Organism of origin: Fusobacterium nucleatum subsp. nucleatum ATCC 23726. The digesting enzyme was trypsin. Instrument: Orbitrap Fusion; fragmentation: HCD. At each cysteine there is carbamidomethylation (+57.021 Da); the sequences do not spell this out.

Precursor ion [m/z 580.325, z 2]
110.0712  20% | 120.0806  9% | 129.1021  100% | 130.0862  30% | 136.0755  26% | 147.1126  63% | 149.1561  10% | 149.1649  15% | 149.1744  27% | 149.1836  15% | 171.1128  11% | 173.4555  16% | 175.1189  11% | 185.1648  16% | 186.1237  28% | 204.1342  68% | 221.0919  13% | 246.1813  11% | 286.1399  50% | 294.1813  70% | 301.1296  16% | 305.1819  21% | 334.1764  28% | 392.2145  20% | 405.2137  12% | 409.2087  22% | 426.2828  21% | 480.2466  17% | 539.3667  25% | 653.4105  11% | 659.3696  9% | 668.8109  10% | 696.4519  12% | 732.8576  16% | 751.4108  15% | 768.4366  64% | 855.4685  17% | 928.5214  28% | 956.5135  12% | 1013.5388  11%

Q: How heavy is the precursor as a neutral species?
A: The neutral mass is 1158.635 Da, from (m/z − 1.00728) × 2.

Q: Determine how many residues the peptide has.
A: Residue count: 11.

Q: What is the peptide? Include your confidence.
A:
  RGVLLNDSTGK 99%

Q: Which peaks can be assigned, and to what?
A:
129.10 → y1-H2O+
204.13 → y2+
768.44 → b7+
147.11 → y1+
130.09 → y1-NH3+
928.52 → a9+
186.12 → y2-H2O+
539.37 → b5+
426.28 → b4+
305.18 → y3+
392.21 → y4+
855.47 → b8+
751.41 → b7-NH3+
956.51 → b9+
653.41 → b6+
1013.54 → b10+

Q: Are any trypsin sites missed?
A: Missed after R1; count 1.